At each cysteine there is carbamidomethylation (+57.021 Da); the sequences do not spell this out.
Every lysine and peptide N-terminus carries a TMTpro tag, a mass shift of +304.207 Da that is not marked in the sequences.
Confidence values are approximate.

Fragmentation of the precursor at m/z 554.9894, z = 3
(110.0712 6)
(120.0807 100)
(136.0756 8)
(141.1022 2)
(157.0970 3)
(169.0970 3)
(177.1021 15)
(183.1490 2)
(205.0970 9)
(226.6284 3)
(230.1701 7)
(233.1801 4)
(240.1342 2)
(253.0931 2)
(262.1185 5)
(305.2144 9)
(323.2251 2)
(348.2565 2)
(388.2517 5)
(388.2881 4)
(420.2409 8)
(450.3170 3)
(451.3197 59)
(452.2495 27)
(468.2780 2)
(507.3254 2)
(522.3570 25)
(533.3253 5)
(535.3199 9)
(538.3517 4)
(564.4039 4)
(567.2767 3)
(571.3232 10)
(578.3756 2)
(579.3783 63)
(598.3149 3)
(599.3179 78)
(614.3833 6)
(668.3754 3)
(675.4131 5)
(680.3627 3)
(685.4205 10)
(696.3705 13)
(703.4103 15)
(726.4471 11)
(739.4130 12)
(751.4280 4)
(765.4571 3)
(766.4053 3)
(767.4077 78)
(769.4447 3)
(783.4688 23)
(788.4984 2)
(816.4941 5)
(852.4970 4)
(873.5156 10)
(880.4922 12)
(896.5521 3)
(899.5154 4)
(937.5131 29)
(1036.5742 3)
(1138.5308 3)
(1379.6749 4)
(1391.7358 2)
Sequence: M(+15.99)FPALGFGAK
Probability correct: 0.99
Modified residues: oxidation on M1 | Molecular formula: C66[13C]14H125N13[15N]4O18S | Precursor mass error: +0.2 ppm | Explained intensity: 82% | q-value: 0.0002 | Precursor neutral mass: 1661.946 Da | Residues whose order the peaks leave open: none
Fragment annotation: {"120.0807": "Imm-F", "141.1022": "int. PA-CO", "169.0970": "int. PA", "177.1021": "int. GF-CO", "205.0970": "int. GF", "262.1185": "int. GFG", "305.2144": "intact tag", "451.3197": "y1", "452.2495": "b1", "522.3570": "y2", "535.3199": "b2-CH4SO", "571.3232": "a2", "579.3783": "y3", "599.3179": "b2", "668.3754": "a3", "696.3705": "b3", "703.4103": "b4-CH4SO", "726.4471": "y4", "739.4130": "a4", "767.4077": "b4", "783.4688": "y5", "816.4941": "b5-CH4SO", "852.4970": "a5", "873.5156": "b6-CH4SO", "880.4922": "b5", "896.5521": "y6", "937.5131": "b6"}

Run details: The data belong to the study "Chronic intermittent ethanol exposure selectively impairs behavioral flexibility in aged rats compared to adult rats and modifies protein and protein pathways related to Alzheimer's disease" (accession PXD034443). The biological source of the sample is Rattus norvegicus. Sample conditions: material: hippocampus; time: aged (70 weeks old at start); tmt mix: ethanol gavage and water gavage rats; fraction: 21. Digest: trypsin. Instrument for these spectra: Q Exactive HF.